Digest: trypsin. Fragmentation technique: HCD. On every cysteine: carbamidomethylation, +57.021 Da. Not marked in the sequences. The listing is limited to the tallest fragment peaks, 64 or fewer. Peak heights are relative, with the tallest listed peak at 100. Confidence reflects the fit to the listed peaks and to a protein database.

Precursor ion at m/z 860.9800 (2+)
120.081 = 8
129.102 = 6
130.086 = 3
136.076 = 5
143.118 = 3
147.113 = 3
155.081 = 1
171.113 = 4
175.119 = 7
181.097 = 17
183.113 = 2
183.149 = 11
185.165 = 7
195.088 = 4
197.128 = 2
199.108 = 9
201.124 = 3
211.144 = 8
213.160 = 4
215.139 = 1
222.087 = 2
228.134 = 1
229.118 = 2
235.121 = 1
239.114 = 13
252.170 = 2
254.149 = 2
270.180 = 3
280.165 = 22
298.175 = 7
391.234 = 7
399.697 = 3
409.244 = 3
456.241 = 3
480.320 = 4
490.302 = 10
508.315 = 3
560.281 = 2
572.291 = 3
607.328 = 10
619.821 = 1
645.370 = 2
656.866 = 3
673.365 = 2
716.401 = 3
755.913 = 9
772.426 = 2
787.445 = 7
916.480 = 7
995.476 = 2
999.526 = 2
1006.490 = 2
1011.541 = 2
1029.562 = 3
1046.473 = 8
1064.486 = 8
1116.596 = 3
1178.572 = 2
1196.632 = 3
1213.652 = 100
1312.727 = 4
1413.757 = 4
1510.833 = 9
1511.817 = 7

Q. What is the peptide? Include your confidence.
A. PLPTVPSLEAAQQLTR
How sure: 99%

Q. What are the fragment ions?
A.
- int(PT-CO), 171.113
- y1, 175.119
- int(PT-H2O), 181.097
- int(TV-H2O), 183.113
- a2, 183.149
- int(VP), 197.128
- int(PT), 199.108
- int(TV), 201.124
- b2, 211.144
- int(LT), 215.139
- int(PTV-H2O), 280.165
- int(PTV), 298.175
- b4-H2O, 391.234
- b4, 409.244
- a5, 480.320
- b5-H2O, 490.302
- b5, 508.315
- y11++, 607.328
- y5, 645.370
- y12++, 656.866
- y6, 716.401
- y14++, 755.913
- y7, 787.445
- y8, 916.480
- y9-H2O, 1011.541
- y9, 1029.562
- y10, 1116.596
- y11-NH3, 1196.632
- y11, 1213.652
- y12, 1312.727
- y13, 1413.757
- y14, 1510.833

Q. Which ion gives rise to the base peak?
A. That's y11 at m/z 1213.652, in other words the last 11 residues (PSLEAAQQLTR), charge 1+.